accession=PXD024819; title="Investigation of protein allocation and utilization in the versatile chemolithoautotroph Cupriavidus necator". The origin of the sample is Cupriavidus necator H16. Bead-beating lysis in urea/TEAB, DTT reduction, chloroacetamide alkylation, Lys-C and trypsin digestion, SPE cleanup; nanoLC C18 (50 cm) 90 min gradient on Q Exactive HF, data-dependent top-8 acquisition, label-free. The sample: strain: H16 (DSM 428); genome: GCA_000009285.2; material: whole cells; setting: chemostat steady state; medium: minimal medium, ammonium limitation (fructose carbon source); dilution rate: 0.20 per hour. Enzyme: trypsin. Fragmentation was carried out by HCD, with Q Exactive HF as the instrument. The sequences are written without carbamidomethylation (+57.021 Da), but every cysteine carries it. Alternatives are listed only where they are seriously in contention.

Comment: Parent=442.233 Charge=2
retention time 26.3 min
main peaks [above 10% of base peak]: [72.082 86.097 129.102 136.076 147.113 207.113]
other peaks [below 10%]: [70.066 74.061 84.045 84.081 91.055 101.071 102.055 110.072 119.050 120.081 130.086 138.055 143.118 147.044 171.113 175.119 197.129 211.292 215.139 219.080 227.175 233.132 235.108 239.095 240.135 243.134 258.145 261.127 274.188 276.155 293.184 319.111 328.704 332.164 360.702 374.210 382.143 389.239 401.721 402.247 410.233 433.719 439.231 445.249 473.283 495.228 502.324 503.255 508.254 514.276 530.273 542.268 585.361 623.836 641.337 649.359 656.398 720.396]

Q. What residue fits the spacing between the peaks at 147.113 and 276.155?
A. A gap of 129.042 fits glutamate (E), residue mass 129.043.

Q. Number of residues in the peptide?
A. It has 7 residues.

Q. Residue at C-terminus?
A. The residue is lysine (K).

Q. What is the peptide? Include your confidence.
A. YAM[+15.9949]IIEK, 99%

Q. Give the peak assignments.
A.
84.045 → imm(E-H2O)
84.081 → imm(K-NH3)
86.097 → imm(L/I)
102.055 → imm(E)
129.102 → y1-H2O
130.086 → y1-NH3
136.076 → imm(Y)
147.113 → y1
207.113 → a2
215.139 → int(IE-CO)
219.080 → int(AM[+15.9949])
227.175 → int(II)
233.132 → int(M[+15.9949]I-CO)
235.108 → b2
243.134 → int(IE)
258.145 → y2-H2O
261.127 → int(M[+15.9949]I)
276.155 → y2
328.704 → y6-CH4SO^2+
332.164 → int(AM[+15.9949]I)
360.702 → y6^2+
374.210 → int(M[+15.9949]II)
382.143 → b3
389.239 → y3
410.233 → parent-CH4SO^2+
433.719 → parent-NH3^2+
445.249 → int(AM[+15.9949]II)
495.228 → b4
502.324 → y4
503.255 → int(M[+15.9949]IIE)
585.361 → y5-CH4SO
649.359 → y5
656.398 → y6-CH4SO
720.396 → y6

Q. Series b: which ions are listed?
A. b2, b3 and b4.

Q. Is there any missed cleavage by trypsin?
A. No site was missed.

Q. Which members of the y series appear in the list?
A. y1, y2, y3, y4, y5 and y6.